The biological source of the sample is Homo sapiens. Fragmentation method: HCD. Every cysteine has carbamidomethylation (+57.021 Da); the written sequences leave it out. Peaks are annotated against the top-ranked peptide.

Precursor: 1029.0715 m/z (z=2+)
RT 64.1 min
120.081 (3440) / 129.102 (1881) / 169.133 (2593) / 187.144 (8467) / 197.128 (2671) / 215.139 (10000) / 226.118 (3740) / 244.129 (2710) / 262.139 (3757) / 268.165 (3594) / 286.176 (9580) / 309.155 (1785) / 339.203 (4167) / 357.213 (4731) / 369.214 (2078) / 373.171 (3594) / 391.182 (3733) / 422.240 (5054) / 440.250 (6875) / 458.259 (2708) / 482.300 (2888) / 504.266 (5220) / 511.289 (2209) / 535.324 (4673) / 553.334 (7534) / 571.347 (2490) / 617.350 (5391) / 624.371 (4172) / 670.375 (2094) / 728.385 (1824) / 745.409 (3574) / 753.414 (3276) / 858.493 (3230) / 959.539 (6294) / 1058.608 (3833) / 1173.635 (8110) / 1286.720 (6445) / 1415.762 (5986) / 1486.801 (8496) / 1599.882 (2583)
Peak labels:
* 129.102 = y1-H2O+
* 187.144 = a2+
* 197.128 = b2-H2O+
* 215.139 = b2+
* 244.129 = y2-H2O+
* 262.139 = y2+
* 268.165 = b3-H2O+
* 286.176 = b3+
* 339.203 = b4-H2O+
* 357.213 = b4+
* 373.171 = y3-H2O+
* 391.182 = y3+
* 440.250 = b5-H2O+
* 458.259 = b5+
* 504.266 = y4+
* 553.334 = b6-H2O+
* 571.347 = b6+
* 617.350 = y5+
* 624.371 = b7-H2O+
* 728.385 = y6-NH3+
* 745.409 = y6+
* 753.414 = b8-H2O+
* 858.493 = y7+
* 959.539 = y8+
* 1058.608 = y9+
* 1173.635 = y10+
* 1286.720 = y11+
* 1415.762 = y12+
* 1486.801 = y13+
* 1599.882 = y14+
Peptide: TLAATLAELDVTLQLLEDK
Certainty: secure
Other possibilities: none found
Modifications: none
Matched intensity: 83%
Cleavages seen: 16 of 18
Organism: Homo sapiens